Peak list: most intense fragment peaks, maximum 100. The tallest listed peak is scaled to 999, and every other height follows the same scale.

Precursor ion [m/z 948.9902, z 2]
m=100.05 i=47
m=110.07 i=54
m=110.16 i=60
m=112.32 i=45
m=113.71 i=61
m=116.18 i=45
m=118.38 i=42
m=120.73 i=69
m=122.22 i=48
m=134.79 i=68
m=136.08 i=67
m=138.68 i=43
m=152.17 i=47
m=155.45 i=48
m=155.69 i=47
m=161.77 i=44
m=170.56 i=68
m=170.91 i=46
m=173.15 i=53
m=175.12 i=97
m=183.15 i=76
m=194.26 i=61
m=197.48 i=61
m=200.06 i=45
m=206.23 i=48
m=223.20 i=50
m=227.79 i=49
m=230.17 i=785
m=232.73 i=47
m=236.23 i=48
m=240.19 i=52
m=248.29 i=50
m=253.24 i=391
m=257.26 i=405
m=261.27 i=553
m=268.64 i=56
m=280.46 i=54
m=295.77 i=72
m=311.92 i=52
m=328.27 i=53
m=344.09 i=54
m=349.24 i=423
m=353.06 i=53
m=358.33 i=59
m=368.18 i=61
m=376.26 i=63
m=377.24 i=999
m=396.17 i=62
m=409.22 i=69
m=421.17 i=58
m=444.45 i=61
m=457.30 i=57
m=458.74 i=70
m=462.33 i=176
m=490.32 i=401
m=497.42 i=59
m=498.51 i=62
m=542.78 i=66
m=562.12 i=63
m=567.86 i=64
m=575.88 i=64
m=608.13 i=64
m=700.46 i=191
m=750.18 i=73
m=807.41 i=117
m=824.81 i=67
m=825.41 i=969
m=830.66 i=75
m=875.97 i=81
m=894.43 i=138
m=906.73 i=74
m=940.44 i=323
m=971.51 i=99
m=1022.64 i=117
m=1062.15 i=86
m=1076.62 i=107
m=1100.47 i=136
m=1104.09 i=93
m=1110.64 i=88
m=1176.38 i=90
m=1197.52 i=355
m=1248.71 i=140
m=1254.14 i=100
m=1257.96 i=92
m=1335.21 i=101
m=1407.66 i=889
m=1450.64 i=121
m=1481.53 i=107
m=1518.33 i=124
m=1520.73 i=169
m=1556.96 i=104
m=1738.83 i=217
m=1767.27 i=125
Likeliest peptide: (tmt)-FIPLPC(cam)N(deam)SETVFSR - very strong, 99%
Modifications: a TMT 6/10/11-plex tag on the N-terminus, carbamidomethylation on C6 and deamidation on N7 | Monoisotopic mass: 1895.9654 Da | Precursor error: +0.2 ppm | Bond coverage: 8 of 13 | Protein match: dihydropyrimidinase (MGAL_10B083983, A0A8B6H9E3) | Residues whose order the peaks leave open: P3-L4, S8-V11, F12-S13
Fragment matches:
y1+: 175.12
tag ion: 230.17
a1+: 349.24
b1+: 377.24
y3+: 409.22
a2+: 462.33
b2+: 490.32
b4+: 700.46
y7-H2O+: 807.41
y7+: 825.41
y8+: 940.44
y9+: 1100.47
y10+: 1197.52
y12+: 1407.66

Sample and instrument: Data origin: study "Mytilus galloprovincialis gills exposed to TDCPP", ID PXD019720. In terms of species, the sample is from Mytilus galloprovincialis. For digestion, trypsin was used. Recorded on LTQ Orbitrap Elite.